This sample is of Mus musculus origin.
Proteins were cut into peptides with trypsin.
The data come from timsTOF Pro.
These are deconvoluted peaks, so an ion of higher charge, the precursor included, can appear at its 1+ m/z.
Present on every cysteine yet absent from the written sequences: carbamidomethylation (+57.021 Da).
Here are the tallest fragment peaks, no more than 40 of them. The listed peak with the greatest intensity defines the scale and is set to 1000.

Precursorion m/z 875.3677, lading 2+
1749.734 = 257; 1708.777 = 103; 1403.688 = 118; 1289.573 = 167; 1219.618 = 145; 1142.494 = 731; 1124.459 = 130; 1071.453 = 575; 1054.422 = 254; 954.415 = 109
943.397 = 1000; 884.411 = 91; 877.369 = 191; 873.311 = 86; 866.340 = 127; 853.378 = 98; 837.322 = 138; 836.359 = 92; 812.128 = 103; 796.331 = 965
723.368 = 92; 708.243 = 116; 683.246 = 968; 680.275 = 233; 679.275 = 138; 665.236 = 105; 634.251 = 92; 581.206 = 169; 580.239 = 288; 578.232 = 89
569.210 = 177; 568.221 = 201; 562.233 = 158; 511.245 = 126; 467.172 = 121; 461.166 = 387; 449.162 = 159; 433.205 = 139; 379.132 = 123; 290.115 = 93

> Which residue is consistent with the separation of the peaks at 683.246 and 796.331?
Gap: 113.085 | Match: leucine or isoleucine (L/I) | Residue mass: 113.084

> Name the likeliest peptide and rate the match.
VMDDFAQFLDTCCK
Assignment confidence: almost certain
Other contenders: -

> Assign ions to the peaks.
m/z 467.172: y3
m/z 568.221: y4
m/z 683.246: y5
m/z 796.331: y6
m/z 943.397: y7
m/z 1071.453: y8
m/z 1142.494: y9
m/z 1289.573: y10
m/z 461.166: b4
m/z 679.275: b6
m/z 954.415: b8
m/z 290.115: y2-NH3
m/z 449.162: y3-H2O
m/z 665.236: y5-H2O
m/z 1054.422: y8-NH3
m/z 1749.734: precursor

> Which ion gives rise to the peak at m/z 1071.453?
At m/z 1071.453 the ion is y8, which denotes the last 8 residues (QFLDTCCK), charge 1+.

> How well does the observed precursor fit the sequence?
The calculated m/z comes out at 875.3677, for an error of 0.0 ppm.

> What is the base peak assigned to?
mz=943.397; ion=y7; description=the last 7 residues (FLDTCCK), charge 1+

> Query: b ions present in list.
b4, b6 and b8.